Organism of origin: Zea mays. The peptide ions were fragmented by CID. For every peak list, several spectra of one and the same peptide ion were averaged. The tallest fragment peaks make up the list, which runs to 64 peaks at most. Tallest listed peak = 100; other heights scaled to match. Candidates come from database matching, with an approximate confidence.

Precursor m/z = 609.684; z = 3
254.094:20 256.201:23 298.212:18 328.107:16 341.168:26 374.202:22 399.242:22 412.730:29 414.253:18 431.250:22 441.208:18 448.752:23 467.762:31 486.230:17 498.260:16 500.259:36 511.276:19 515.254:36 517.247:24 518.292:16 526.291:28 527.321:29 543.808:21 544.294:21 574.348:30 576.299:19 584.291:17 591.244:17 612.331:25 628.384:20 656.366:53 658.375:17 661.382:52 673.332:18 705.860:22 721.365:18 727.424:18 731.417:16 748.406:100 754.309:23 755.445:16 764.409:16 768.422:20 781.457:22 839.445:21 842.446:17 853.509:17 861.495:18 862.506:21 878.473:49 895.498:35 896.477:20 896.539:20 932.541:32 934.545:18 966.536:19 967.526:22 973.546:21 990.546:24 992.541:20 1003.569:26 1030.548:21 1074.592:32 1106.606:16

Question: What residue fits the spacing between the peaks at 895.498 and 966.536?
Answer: Gap of 71.038 observed, consistent with residue mass 71.037 for alanine (A).

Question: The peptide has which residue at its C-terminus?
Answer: Lysine, i.e. K.

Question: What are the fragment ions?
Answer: y6 (574.348) | y7 +S (661.382) | y8 +S (748.406) | y9 +I (861.495) | y9++ (431.250) | y10 +A (932.541) | y11 +A (1003.569) | y12 +A (1074.592) | b3 +ILA (298.212) | b6 +AWT (656.366) | b9 +PAA (895.498) | b10 +A (966.536) | y15-NH3++ (721.365) | a6 (628.384) | internal PAAAIS (511.276) | b10 13C (967.526)

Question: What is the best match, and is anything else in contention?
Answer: ILAAWTPAAAISSAIGSVK (prob. 0.99)

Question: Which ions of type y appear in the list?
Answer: y6, y7, y8, y9, y10, y11 and y12.